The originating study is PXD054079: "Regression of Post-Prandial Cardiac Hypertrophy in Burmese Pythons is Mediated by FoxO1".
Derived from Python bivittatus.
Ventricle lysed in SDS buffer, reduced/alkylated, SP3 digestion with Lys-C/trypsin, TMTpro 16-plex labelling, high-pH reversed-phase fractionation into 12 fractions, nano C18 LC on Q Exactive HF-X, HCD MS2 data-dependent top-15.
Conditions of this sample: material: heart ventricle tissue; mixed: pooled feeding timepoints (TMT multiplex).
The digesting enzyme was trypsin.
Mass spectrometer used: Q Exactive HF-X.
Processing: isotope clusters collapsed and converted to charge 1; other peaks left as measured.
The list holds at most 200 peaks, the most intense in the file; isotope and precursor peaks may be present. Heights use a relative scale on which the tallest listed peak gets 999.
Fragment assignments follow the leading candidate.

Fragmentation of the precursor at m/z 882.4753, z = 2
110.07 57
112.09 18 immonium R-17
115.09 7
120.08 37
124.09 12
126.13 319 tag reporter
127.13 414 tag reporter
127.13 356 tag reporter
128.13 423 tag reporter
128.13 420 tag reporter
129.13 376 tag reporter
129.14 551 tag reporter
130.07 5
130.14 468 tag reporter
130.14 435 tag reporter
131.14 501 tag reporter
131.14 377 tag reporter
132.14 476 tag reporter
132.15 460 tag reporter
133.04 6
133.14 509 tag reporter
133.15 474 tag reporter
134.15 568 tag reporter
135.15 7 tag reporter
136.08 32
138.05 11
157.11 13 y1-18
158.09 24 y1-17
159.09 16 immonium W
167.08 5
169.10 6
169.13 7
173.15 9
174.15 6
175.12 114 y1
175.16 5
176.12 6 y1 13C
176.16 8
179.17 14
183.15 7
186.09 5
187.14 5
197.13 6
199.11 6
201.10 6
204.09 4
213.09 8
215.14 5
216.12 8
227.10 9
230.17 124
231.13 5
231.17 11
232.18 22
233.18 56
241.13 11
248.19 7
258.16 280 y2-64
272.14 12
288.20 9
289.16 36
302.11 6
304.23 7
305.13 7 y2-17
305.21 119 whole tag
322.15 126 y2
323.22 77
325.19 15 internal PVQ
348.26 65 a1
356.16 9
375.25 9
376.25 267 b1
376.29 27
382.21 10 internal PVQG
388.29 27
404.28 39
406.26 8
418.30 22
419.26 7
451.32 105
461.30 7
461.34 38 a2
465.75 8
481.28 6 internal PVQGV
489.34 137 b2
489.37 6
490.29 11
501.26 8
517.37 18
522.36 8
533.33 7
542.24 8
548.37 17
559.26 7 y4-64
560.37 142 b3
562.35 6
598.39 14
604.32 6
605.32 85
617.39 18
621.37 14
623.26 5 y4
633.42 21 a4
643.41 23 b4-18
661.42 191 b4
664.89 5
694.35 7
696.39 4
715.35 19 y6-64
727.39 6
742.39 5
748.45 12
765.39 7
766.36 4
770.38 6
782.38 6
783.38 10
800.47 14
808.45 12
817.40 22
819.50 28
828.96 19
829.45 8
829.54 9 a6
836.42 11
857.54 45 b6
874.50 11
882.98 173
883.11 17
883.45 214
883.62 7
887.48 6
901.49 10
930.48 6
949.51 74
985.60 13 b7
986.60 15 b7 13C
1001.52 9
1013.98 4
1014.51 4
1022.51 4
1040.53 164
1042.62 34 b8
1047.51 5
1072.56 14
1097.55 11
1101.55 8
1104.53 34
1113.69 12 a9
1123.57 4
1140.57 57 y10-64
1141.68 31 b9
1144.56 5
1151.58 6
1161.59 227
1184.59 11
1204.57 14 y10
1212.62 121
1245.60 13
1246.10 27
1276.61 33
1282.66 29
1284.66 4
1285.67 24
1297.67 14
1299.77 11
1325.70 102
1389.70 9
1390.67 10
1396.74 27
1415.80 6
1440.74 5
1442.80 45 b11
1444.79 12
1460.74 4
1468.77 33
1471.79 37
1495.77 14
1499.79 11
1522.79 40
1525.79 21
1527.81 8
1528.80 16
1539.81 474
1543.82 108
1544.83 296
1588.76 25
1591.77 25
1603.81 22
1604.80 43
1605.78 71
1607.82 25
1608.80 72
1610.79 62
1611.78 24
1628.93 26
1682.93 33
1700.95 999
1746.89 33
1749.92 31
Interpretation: (tmtpro)-AIATPVQGVWDM(ox)R (confidence 0.99)
Calculated mass: 1762.9361 Da; Precursor mass error: -0.0 ppm; Intensity explained: 63%; Source protein: Protein argonaute-2 (AGO2, A0A9F5MRB5); Stretches of unproven order: P5-V6, W10-D11